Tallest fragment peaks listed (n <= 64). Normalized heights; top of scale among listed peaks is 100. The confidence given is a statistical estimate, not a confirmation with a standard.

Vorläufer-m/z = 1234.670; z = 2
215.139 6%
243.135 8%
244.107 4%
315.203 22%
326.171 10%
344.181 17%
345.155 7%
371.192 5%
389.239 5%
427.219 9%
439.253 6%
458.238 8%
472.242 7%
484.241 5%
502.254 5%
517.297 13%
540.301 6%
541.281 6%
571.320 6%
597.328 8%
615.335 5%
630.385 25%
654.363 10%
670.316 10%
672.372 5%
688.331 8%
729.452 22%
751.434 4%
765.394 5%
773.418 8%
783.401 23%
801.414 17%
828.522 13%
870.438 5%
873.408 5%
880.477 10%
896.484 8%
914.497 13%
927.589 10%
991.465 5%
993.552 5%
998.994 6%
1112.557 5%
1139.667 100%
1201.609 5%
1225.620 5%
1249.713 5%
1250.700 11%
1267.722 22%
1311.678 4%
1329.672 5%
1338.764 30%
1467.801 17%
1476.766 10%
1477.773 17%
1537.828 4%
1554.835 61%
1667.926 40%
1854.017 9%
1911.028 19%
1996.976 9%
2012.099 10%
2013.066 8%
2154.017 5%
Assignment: IETLTGWLSEAQPDVVVLQEIK
Posterior probability: 99%
Mods: none
Formula: C112H182N26O36
Matched intensity: 74%
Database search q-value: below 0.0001
From protein: Exodeoxyribonuclease III (Pden_0929, A1B0J6)
Position in protein: 15-36
Organism: Paracoccus denitrificans
Neutral mass: 2467.325 Da
Order not shown by the fragments: I1-E2, L4-T5, P13-D14, E20-K22
What each peak is: {"y3": 389.239, "y4": 517.297, "y5": 630.385, "y6": 729.452, "y7": 828.522, "y8": 927.589, "y10": 1139.667, "y11": 1267.722, "y12": 1338.764, "y13": 1467.801, "y14": 1554.835, "y15": 1667.926, "y16": 1854.017, "y17": 1911.028, "b2": 243.135, "b3": 344.181, "b6": 615.335, "b7": 801.414, "b8": 914.497, "b11": 1201.609, "b12": 1329.672, "y11-H2O": 1249.713, "y11-NH3": 1250.700, "y14-NH3": 1537.828, "b3-H2O": 326.171, "b4-H2O": 439.253, "b5-H2O": 540.301, "b6-H2O": 597.328, "b7-H2O": 783.401, "b8-H2O": 896.484, "b10-H2O": 1112.557, "a2": 215.139, "a7": 773.418, "internal GW": 244.107, "internal TGW": 345.155, "internal LQE": 371.192, "internal LTGW": 458.238}

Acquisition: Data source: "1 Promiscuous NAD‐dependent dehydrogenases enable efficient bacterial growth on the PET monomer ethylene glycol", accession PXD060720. The sample originates from Paracoccus denitrificans SD1. The sample: material: cells. Peptides were generated by digestion with trypsin. Instrument used: Orbitrap Exploris 480. Fragmentation used: HCD.